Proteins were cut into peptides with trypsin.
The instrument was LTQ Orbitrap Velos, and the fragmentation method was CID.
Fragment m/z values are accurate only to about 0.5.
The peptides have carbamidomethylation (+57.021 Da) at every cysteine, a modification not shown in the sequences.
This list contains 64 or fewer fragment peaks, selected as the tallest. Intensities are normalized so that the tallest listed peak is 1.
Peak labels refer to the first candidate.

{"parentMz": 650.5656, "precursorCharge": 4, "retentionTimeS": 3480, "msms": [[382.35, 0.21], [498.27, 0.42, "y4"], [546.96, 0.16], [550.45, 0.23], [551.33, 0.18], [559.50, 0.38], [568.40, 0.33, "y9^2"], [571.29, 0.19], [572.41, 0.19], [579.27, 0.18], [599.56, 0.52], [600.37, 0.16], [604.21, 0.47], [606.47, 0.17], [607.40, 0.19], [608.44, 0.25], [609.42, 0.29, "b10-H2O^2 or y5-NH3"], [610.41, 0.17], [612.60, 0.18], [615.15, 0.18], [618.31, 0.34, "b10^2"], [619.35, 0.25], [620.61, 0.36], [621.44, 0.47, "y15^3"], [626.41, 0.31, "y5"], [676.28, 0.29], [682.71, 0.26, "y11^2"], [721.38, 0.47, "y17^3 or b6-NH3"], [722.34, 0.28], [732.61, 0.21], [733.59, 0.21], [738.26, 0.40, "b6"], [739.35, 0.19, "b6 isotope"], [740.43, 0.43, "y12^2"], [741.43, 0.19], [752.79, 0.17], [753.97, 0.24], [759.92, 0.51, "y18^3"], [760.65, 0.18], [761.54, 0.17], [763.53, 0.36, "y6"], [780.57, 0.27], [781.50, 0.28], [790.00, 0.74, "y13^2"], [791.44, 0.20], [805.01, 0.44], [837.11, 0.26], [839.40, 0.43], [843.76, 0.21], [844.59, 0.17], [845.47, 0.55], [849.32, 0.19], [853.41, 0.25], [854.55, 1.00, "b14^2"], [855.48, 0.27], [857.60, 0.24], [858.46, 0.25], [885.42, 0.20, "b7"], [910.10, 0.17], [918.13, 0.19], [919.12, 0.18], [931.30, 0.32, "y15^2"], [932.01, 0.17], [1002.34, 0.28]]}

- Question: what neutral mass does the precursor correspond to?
  The m/z less the proton mass (1.00728), all multiplied by 4, is 2598.233 Da.

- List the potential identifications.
  ADK(+8)DYHFK(+8)VDNDENEHQLSLR(+10)
Reliability: 0.99
Not ruled out: none found

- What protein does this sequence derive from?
  Nucleophosmin (NPM1, P06748), residues 25 to 45.

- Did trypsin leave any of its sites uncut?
  None were missed.